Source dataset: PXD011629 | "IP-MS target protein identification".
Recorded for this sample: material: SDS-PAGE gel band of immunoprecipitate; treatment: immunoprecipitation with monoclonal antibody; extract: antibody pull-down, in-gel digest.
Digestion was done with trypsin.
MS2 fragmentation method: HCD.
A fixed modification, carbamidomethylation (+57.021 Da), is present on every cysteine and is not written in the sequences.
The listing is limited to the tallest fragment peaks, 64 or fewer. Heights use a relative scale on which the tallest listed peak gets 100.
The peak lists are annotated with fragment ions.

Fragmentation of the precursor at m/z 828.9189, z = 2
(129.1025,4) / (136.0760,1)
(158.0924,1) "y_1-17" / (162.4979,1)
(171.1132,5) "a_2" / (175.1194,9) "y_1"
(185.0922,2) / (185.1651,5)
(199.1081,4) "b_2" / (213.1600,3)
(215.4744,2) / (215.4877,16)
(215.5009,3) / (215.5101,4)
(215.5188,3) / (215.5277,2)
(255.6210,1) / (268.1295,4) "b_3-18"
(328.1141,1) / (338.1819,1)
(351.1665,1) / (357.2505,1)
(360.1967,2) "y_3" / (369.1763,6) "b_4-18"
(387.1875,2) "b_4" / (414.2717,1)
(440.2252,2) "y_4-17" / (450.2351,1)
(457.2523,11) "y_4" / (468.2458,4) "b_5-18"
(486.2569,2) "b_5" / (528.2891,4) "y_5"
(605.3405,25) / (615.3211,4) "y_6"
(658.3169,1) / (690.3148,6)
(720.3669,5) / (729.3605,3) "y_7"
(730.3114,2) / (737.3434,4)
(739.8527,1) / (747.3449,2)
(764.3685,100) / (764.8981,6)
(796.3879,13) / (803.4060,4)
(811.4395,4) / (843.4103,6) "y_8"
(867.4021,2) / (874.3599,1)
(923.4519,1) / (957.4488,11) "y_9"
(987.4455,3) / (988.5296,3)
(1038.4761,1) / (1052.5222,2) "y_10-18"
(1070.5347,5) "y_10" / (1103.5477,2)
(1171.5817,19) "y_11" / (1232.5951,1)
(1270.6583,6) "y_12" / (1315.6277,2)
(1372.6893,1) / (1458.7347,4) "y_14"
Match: TPSTVTLNNNSAPANR
Probability: 0.99
Could also be: none found
Molecular formula: C67H113N23O26; Theoretical neutral mass: 1655.8227 Da; Mass error: +0.3 ppm; Backbone bonds with an ion: 12 of 15; From protein: Kinase D-interacting substrate of 220 kDa (KIDINS220, Q9ULH0); Measured neutral mass: 1655.823 Da; Residues whose order the peaks leave open: T1-P2, S3-T4, A14-N15